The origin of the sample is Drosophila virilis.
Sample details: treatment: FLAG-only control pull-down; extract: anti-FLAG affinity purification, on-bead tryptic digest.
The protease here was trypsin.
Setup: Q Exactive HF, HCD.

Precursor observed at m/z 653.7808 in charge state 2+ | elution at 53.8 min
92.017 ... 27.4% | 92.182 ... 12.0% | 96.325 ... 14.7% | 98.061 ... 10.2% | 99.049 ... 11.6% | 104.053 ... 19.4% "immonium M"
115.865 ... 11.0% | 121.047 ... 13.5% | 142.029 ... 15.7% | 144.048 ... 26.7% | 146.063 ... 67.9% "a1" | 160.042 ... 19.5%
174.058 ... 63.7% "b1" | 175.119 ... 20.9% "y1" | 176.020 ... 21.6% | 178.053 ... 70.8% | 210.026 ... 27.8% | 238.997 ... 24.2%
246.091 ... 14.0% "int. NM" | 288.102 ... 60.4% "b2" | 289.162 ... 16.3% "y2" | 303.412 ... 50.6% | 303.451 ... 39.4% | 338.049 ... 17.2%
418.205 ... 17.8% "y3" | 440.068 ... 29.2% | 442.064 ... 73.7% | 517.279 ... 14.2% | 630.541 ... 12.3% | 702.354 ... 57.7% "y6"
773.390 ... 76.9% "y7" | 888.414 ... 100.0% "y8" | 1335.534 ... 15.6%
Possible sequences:
1. (+42.01)-MNMDANAVENR (confidence 99%)
Modifications: acetylation on the N-terminus
Precursor mass error: +2.2 ppm
Matched intensity: 48%
Bond coverage: 8 of 10
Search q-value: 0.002
Protein: Uncharacterized protein, isoform A (Dvir\GJ23846, B4LY31)
Organism: Drosophila virilis
Order not shown by the fragments: N6-V8